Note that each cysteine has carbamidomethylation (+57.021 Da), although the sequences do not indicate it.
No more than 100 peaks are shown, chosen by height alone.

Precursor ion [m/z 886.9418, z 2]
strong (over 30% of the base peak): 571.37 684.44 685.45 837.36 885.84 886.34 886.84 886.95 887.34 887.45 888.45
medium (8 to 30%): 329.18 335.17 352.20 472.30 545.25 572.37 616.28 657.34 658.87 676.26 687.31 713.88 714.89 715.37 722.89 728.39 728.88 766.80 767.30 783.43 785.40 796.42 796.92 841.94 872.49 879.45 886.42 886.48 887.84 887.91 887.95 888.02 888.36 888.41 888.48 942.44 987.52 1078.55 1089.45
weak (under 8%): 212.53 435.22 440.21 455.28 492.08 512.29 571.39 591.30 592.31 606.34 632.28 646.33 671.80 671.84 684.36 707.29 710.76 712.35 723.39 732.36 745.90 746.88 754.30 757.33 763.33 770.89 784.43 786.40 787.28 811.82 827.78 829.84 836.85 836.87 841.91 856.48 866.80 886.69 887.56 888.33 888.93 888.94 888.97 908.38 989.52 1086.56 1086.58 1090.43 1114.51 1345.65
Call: TEKIVIGMDVAASEFY
Match confidence: 0.99
Competing matches: none in contention
Mods: none | Chemical formula: C80H125N17O26S | Theoretical neutral mass: 1771.8702 Da | Bond coverage: 10 of 15 | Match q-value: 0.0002 | Protein: Gamma-enolase (ENO2, P09104) | Location: 237-252 | Protein's organism: Homo sapiens
Interpreted peaks: y2 at 329.18; y4 at 545.25; y5 at 616.28; y6 at 687.31; y7 at 786.40; y10 at 1089.45; b4 at 472.30; b5 at 571.37; b6 at 684.44; b8 at 872.49; b9 at 987.52; b10 at 1086.58; b15 2+ at 796.42; y3-H2O at 440.21; b4-NH3 at 455.28; y10 isotope at 1090.43

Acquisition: Material from Homo sapiens was analysed. Proteogenomic atlas of the healthy human neural retina, combining long-read RNA sequencing, whole-genome sequencing and shotgun proteomics to find novel transcript and protein isoforms. Neural retina from three donors without visual impairment was digested with several proteases to maximise coverage and searched against a custom database of predicted novel open reading frames. Conditions of this sample: material: neural retina; clinical group: healthy (no visual impairment). Enzyme used for proteolysis: chymotrypsin. Acquisition instrument: timsTOF Pro 2. Fragment tolerance: 0.5 m/z.